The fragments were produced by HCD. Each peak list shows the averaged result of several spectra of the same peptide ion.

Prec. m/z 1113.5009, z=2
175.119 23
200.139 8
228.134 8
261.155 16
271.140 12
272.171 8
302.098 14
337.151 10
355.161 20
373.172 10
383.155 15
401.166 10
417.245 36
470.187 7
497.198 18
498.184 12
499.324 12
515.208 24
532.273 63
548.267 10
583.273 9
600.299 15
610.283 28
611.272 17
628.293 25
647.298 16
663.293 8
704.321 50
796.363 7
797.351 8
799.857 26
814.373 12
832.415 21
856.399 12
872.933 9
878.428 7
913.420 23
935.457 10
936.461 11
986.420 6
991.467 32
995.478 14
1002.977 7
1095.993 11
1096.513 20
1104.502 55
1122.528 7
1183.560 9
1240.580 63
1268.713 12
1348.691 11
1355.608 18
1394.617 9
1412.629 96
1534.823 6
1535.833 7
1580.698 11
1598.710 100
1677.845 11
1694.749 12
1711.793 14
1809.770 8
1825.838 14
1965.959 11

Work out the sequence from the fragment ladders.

From precursor m/z 1113.5009 and charge 2+, the neutral mass comes to 2224.987 Da.

Beginning at water plus a proton (19.018), read the y ions from the C-terminus:
y1 175.119: +156.101 = R
y3 417.245: +242.126 = a gap that could be E + L/I, or K + N
y4 532.273: +115.028 = D
y5 647.298: +115.025 = possibly D
y6 704.321: +57.023 = G
y7 832.415: +128.094 = K
y8 995.478: +163.063 = Y
y10 1183.560: +188.082 = a gap that could be S + T
y11 1240.580: +57.020 = G
y12 1355.608: +115.028 = D
y13 1412.629: +57.021 = G
y14 1598.710: +186.081 = W
y15 1711.793: +113.083 = L/I
y16 1825.838: +114.045 = N
Gap from the last y ion to MH+: 400.16 = a gap (residues unknown)

b fragments, read from the N-terminus, starting with one proton (1.007):
b? 302.098: +301.091 = a gap that could be D + W
b? 401.166: +99.068 = V
b? 515.208: +114.042 = N
b? 628.293: +113.085 = L/I
b? 814.373: +186.080 = W
b? 986.420: +172.047 = a gap that could be D + G
b? 1809.770: +823.350 = a gap (residues unknown)
From: last b ion; to: whole peptide (MH+ - H2O); difference: 398.21 = a gap (residues unknown)

Result: [301.091]VNLWGDG[188.082]YKG[115.025]D[242.126]R, incomplete where a mass is shown. L = Leu or Ile.

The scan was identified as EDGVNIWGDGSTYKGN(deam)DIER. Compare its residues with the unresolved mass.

301.091 Da is EDG, whose residues add up to 301.091.
188.082 Da is ST, whose residues add up to 188.080.
115.025 Da is N(deam), whose residues add up to 115.027.
242.126 Da is IE, whose residues add up to 242.127.
Peptide mass: 2224.987 Da (calculated).

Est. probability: 99%
Peak identities: 1598.71 y14; 1412.63 y13; 532.27 y4; 1240.58 y11; 1104.50 p-H2O²⁺; 704.32 y6; 417.25 y3; 991.47 y18²⁺; 610.28 b6-H2O; 799.86 y14²⁺; 628.29 b6; 515.21 b5; 175.12 y1; 913.42 y16²⁺; 832.42 y7; 1355.61 y12; 497.20 b5-H2O; 611.27 b6-NH3; 647.30 y5; 383.16 b4-H2O; 600.30 a6; 302.10 b3; 1711.79 y15; 995.48 y8; 1825.84 y16; 856.40 y15²⁺; 498.18 b5-NH3; 271.14 internal GVN; 814.37 b7; 1580.70 y14-H2O; 373.17 a4; 401.17 b4; 583.27 y10-H2O²⁺; 1183.56 y10; 200.14 internal NI-CO; 1809.77 b17; 797.35 b7-NH3; 228.13 internal NI; 796.36 b7-H2O; 986.42 b9